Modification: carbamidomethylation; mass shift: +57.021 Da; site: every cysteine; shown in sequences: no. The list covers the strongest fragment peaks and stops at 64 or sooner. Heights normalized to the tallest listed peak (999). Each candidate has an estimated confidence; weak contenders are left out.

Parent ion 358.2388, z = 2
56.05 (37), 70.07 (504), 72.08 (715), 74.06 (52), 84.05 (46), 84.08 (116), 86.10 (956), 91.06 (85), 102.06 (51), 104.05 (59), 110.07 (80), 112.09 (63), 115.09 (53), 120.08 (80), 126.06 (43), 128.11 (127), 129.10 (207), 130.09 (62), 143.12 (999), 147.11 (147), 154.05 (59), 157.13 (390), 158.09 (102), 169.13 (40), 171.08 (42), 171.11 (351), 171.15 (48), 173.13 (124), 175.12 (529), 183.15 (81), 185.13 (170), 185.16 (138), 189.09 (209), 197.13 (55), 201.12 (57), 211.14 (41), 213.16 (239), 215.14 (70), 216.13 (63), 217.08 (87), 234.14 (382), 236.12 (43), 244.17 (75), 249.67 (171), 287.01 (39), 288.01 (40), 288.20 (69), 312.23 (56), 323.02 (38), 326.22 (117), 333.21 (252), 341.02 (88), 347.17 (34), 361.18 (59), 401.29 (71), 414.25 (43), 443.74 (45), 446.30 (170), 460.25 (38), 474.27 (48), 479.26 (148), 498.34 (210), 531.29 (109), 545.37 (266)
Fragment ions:
72.08 imm(V)
84.08 imm(K-17)
86.10 imm(L/I)
129.10 y1-18
130.09 y1-17
143.12 a2
147.11 y1
171.11 b2
185.16 internal VL-28
213.16 internal VL
215.14 y4-17(2+)
216.13 y2-18
234.14 y2
312.23 internal VVL
333.21 y3
446.30 y4
545.37 y5
Best candidate: AVVLVSK
How sure: secure
Modified residues: none; Theoretical neutral mass: 714.4640 Da; Error: -1.3 ppm; Share of listed intensity explained: 52%; Species: Frankia alni; Neutral mass: 714.463 Da; Order not shown by the fragments: A1-V2

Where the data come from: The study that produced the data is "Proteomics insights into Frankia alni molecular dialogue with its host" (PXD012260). Sample organism: Frankia alni ACN14a. Experimental condition: strain: ACN14a. The proteins had been digested by trypsin. Measured on Q Exactive.